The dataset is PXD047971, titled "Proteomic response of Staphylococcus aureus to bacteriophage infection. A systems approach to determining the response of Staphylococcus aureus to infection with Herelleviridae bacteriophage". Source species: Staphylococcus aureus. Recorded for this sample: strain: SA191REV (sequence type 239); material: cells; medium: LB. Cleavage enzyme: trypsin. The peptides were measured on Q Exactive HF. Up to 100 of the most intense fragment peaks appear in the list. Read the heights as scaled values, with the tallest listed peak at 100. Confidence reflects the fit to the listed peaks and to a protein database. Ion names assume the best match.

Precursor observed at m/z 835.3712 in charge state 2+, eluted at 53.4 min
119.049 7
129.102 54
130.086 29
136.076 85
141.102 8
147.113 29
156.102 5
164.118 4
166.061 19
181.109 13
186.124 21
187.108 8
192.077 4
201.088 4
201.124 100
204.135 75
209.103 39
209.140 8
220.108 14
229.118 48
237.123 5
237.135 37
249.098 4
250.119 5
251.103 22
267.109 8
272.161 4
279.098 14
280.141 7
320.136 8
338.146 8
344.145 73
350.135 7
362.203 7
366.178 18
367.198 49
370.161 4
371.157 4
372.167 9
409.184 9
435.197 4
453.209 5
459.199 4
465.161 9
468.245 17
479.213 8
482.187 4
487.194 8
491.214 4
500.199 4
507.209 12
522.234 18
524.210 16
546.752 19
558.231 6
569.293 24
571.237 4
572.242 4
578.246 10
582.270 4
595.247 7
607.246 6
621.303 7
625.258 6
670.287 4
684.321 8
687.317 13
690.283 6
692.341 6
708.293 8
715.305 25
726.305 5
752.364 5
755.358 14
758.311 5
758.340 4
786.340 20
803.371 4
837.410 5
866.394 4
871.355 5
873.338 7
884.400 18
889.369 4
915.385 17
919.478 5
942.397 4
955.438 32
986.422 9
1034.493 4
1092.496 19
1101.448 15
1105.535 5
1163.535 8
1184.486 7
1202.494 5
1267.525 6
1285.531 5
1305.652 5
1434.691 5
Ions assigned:
* 147.113 = y1 +K
* 204.135 = y2 +G
* 367.198 = y3 +Y
* 468.245 = y4 +T
* 569.293 = y5 +T
* 684.321 = y6 +D
* 755.358 = y7 +A
* 884.400 = y8 +E
* 955.438 = y9 +A
* 1092.496 = y10 +H
* 546.752 = y10^2
* 1163.535 = y11 +A
* 582.270 = y11^2
* 229.118 = b2 +DI
* 344.145 = b3 +D
* 507.209 = b4 +Y
* 578.246 = b5 +A
* 715.305 = b6 +H
* 786.340 = b7 +A
* 915.385 = b8 +E
* 986.422 = b9 +A
* 1101.448 = b10 +D
* 1202.494 = b11 +T
* 129.102 = y1-H2O
* 130.086 = y1-NH3
* 186.124 = y2-H2O
* 187.108 = y2-NH3
* 866.394 = y8-H2O
* 1184.486 = b11-H2O
* 1285.531 = b12-H2O
* 201.124 = a2
* 479.213 = a4
* 181.109 = int(AH-CO)
* 201.088 = int(AE)
* 209.103 = int(AH)
* 251.103 = int(DY-CO)
* 279.098 = int(DY)
* 280.141 = int(AHA)
* 320.136 = int(HAE-H2O)
* 338.146 = int(HAE)
* 350.135 = int(DYA)
* 372.167 = int(YAH)
* 409.184 = int(AHAE)
* 487.194 = int(DYAH)
* 136.076 = imm(Y)
ID: DIDYAHAEADTTYGK, very strong, 99%
Mods: none; Share of listed intensity explained: 72%; Protein match: Small ribosomal subunit protein uS3 (rpsC, P66552); Residues: 180-194; Observed mass: 1668.728 Da; Peptide ends: one end was not made by the enzyme; Order taken from the database: D1-I2